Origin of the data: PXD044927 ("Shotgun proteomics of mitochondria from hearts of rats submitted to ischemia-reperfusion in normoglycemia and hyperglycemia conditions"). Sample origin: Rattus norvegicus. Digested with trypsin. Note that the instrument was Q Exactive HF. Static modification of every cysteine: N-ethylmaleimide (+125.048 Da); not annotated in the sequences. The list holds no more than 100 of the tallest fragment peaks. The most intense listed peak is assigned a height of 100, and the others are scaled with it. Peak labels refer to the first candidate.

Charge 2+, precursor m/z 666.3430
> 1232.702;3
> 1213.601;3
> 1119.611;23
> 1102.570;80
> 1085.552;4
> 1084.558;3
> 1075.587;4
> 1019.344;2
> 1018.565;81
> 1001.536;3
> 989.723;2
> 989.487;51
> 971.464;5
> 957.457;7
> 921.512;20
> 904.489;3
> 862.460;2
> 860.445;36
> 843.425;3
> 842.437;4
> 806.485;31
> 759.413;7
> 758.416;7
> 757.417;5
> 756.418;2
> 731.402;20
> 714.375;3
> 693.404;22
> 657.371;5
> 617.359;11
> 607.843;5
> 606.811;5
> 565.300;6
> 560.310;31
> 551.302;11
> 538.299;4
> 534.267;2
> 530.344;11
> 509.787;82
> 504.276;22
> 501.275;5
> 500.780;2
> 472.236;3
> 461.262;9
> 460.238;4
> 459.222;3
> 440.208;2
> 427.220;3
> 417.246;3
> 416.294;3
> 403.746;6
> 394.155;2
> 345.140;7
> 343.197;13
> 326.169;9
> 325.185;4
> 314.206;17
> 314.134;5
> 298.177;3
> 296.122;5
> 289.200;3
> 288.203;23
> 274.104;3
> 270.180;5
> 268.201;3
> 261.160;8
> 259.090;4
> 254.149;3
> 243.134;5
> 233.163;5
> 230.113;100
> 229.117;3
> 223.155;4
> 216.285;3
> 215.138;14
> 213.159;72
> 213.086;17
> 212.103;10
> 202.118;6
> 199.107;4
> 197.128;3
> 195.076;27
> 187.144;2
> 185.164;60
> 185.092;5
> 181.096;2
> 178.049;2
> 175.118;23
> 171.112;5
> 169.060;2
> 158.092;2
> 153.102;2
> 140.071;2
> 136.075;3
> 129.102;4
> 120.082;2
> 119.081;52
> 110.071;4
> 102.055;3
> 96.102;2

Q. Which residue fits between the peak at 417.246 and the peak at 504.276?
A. Gap of 87.030 observed, consistent with residue mass 87.032 for serine (S).

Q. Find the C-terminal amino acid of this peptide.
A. Arginine, R.

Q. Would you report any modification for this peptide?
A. None.

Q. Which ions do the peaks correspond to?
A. 102.055 -> immonium E, 158.092 -> y1-NH3, 175.118 -> y1, 202.118 -> a2, 212.103 -> b2-H2O, 213.086 -> b2-NH3, 230.113 -> b2, 288.203 -> y2, 325.185 -> b3-H2O, 326.169 -> b3-NH3, 343.197 -> b3, 417.246 -> y3, 472.236 -> b4, 504.276 -> y4, 606.811 -> y10-H2O(2+), 617.359 -> y5, 714.375 -> y6-NH3, 731.402 -> y6, 842.437 -> y7-H2O, 843.425 -> y7-NH3, 860.445 -> y7, 989.487 -> y8, 1084.558 -> y9-H2O, 1085.552 -> y9-NH3, 1102.570 -> y9, 1213.601 -> y10-NH3

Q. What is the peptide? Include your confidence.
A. TQLEENISELR (very high)
Probable co-eluting peptide: VLTPDLYNKLR [z=2] - 213.159 -> b2, 314.206 -> b3, 416.294 -> y3, 693.404 -> y5, 806.485 -> y6, 921.512 -> y7, 1018.565 -> y8, 1119.611 -> y9, 1232.702 -> y10